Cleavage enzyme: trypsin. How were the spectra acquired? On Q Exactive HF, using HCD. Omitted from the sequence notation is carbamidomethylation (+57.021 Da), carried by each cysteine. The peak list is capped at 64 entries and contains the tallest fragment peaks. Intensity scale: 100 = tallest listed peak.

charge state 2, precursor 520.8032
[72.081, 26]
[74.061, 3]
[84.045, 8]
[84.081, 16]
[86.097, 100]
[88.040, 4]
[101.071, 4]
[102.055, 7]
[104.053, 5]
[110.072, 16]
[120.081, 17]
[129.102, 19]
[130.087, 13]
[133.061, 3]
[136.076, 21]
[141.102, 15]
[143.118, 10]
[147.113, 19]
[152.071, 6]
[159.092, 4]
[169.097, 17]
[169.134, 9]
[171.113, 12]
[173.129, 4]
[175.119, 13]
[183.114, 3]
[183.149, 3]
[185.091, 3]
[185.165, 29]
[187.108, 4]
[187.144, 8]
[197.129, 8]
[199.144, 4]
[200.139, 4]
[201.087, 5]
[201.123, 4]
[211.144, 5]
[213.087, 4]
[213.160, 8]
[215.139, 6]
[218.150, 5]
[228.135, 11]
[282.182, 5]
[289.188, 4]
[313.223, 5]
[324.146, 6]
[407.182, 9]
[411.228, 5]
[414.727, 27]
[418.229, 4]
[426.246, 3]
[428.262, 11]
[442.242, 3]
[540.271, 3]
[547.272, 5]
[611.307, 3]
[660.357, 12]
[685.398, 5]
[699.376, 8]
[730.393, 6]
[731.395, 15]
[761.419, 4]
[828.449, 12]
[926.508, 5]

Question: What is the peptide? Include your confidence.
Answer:
1) VLPALEEAAK (almost certain)

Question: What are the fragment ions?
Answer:
y1 +K 147.113
y2 +A 218.150
y3 +A 289.188
y4 +E 418.229
y5 +E 547.272
y6 +L 660.357
y7 +A 731.395
y8 +P 828.449
y8^2+ 414.727
b2 +VL 213.160
y1-18 129.102
y1-17 130.087
y2-18 200.139
y2-17 201.123
a2 185.165
internal PA-28 141.102
internal PA 169.097
internal LP-28 183.149
internal EA 201.087
internal LP 211.144
internal LPA 282.182
internal PALEEA 611.307
Imm-V 72.081
Imm-E-18 84.045
Imm-K-17 84.081
Imm-L/I 86.097
Imm-E 102.055

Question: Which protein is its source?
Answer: DNA replication licensing factor mcm-5 (mcm-5, Q21902, Caenorhabditis elegans), residues 95 to 104.

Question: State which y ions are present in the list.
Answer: y1, y2, y3, y4, y5, y6, y7 and y8.